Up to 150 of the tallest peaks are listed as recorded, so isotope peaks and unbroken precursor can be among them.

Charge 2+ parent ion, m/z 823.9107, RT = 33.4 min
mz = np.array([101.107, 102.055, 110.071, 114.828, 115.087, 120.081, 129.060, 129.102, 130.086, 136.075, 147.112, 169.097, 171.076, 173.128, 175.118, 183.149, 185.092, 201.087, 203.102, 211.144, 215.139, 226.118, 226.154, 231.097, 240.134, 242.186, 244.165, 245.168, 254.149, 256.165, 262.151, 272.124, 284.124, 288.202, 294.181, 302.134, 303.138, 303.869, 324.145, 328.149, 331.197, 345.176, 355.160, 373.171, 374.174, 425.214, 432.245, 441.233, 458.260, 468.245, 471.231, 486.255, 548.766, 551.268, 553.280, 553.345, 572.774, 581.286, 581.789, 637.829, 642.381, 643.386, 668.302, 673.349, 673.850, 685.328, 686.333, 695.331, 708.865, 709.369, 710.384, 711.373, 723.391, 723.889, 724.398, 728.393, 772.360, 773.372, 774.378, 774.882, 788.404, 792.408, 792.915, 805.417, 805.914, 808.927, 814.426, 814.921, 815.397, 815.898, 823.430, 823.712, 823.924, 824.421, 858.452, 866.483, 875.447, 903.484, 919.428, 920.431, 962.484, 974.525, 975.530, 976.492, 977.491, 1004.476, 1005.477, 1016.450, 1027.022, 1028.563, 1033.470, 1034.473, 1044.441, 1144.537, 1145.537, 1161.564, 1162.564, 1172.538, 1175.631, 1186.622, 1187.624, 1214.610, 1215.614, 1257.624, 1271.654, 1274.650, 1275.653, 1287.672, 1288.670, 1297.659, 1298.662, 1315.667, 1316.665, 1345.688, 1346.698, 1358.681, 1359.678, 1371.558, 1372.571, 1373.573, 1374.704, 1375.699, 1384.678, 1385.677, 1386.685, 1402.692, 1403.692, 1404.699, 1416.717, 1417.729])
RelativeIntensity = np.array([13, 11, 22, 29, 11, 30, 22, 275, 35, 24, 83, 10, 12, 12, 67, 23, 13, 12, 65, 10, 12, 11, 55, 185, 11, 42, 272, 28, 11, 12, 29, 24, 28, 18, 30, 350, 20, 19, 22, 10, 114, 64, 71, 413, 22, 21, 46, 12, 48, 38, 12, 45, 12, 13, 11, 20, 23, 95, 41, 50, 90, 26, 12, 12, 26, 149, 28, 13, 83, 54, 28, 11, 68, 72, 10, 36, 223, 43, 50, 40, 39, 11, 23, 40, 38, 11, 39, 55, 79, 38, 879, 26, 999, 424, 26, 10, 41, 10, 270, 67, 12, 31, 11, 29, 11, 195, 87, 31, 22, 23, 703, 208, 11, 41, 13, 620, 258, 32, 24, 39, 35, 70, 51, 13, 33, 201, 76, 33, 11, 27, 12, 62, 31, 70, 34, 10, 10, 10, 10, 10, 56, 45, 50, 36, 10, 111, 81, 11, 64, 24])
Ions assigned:
| m/z | ion |
|---|---|
| 175.12 | y1 +R |
| 262.15 | y2 +S |
| 425.21 | y3 +Y |
| 685.33 | y5 +PY |
| 772.36 | y6 +S |
| 919.43 | y7 +F |
| 1033.47 | y8 +N |
| 1161.56 | y9 +K |
| 581.29 | y9++ |
| 1274.65 | y10 +I |
| 637.83 | y10++ |
| 1345.69 | y11 +A |
| 673.35 | y11++ |
| 1416.72 | y12 +A |
| 708.87 | y12++ |
| 231.10 | b2 +TE |
| 302.13 | b3 +A |
| 373.17 | b4 +A |
| 486.26 | b5 +I |
| 728.39 | b7 +KN |
| 962.48 | b9 +FS |
| 668.30 | y5-NH3 |
| 1016.45 | y8-NH3 |
| 1144.54 | y9-NH3 |
| 572.77 | y9-NH3++ |
| 1257.62 | y10-NH3 |
| 284.12 | b3-H2O |
| 355.16 | b4-H2O |
| 468.25 | b5-H2O |
| 710.38 | b7-H2O |
| 203.10 | a2 |
| 345.18 | a4 |
| 458.26 | a5 |
| 815.40 | parent-NH3++ |
| 185.09 | internal-SP |
| 201.09 | internal-EA |
| 242.19 | internal-IK |
| 256.17 | internal-AAI |
| 272.12 | internal-EAA |
| 101.11 | immonium K |
| 102.06 | immonium E |
| 120.08 | immonium F |
| 136.08 | immonium Y |
| 303.14 | b3 isotope |
| 374.17 | b4 isotope |
| 581.79 | y9++ isotope |
| 686.33 | y5 isotope |
| 709.37 | y12++ isotope |
| 815.90 | parent-NH3++ isotope |
| 920.43 | y7 isotope |
| 1034.47 | y8 isotope |
| 1145.54 | y9-NH3 isotope |
| 1162.56 | y9 isotope |
| 1275.65 | y10 isotope |
| 1346.70 | y11 isotope |
| 1417.73 | y12 isotope |
What it could be: {"TEAAIKNFSPYYSR": "near certain, 99%"}
Chemical formula: C75H111N19O23
Monoisotopic mass: 1645.8100 Da
Precursor error: -1.9 ppm
Share of listed intensity explained: 48%
Bonds covered: 11 of 13
Protein's organism: Homo sapiens
Observed mass: 1645.807 Da
Residues the ladder does not order: T1-E2, P10-Y11

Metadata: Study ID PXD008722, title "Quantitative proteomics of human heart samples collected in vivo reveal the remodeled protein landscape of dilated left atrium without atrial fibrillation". The specimen is from Homo sapiens. Recorded for this sample: material: right atrium biopsy; clinical group: mitral valve regurgitation; fraction: 12. The proteins were cleaved with trypsin. Instrument = Q Exactive; fragmentation = HCD.